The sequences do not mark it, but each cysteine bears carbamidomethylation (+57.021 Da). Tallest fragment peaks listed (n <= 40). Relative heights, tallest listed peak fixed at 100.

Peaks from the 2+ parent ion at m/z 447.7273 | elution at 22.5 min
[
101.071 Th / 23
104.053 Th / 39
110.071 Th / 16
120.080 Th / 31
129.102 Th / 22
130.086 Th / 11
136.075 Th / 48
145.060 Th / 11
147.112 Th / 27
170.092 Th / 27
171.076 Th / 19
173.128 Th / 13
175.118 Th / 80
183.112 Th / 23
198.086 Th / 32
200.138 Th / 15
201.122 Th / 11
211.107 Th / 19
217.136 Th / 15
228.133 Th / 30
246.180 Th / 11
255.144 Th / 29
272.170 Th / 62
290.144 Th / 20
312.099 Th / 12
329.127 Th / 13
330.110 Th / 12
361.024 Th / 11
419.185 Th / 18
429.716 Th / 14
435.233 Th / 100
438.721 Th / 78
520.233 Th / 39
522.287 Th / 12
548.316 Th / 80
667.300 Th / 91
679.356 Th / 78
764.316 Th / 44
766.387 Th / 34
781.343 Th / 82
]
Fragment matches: a1 101.07, imm. M 104.05, imm. Y 136.08, y1 175.12, b2-H2O 198.09, y2-NH3 255.14, y2 272.17, b3-H2O 329.13, b3-NH3 330.11, y3 435.23, precursor-H2O++ 438.72, y4 548.32, y5 679.36, y6 766.39
Putative IDs:
* QSMIYPR, firm
Modifications: none | Precursor mass error: -3.2 ppm | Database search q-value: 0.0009 | From protein: beta-N-acetylhexosaminidase (LOC116300351, A0A6P8IF06) | Protein positions: 736-742 | Peptide ends: one end was not made by the enzyme | Order taken from the database: none

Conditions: Material from Actinia fragacea was analysed. Recorded for this sample: extract: SDT buffer protein extract, trypsin digest. The enzyme used for digestion was trypsin. MS2 spectra: HCD, acquired on Q Exactive HF.